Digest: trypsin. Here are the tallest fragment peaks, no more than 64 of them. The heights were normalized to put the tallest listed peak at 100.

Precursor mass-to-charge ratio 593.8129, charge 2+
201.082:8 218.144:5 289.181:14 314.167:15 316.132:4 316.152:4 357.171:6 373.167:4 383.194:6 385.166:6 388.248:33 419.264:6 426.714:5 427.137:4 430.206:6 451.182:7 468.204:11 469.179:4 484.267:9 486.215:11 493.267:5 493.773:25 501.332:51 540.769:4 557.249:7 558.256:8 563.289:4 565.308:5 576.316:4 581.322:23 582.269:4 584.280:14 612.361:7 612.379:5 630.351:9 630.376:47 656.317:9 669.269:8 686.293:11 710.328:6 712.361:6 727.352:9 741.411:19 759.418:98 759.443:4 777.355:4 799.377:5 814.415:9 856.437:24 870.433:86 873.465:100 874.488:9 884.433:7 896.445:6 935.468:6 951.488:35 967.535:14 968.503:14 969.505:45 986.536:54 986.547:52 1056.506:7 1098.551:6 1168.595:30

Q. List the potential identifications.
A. AELNEELVAAK [99%]

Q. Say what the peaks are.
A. {"201.082": "b2", "218.144": "y2", "289.181": "y3", "314.167": "b3", "357.171": "ELN internal", "388.248": "y4", "486.215": "ELNE internal", "493.773": "y9^2", "501.332": "y5", "557.249": "b5", "612.379": "y6-H2O", "630.376": "y6", "669.269": "b6-NH3", "686.293": "b6", "741.411": "y7-H2O", "759.418": "y7", "799.377": "b7", "856.437": "y8-NH3", "873.465": "y8", "951.488": "b9-H2O", "969.505": "b9", "986.547": "y9", "1098.551": "y10-NH3"}

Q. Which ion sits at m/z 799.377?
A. m/z 799.377 is assigned as b7, that is, the first 7 residues (AELNEEL), charge 1+.

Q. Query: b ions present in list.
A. b2, b3, b5, b6, b7 and b9.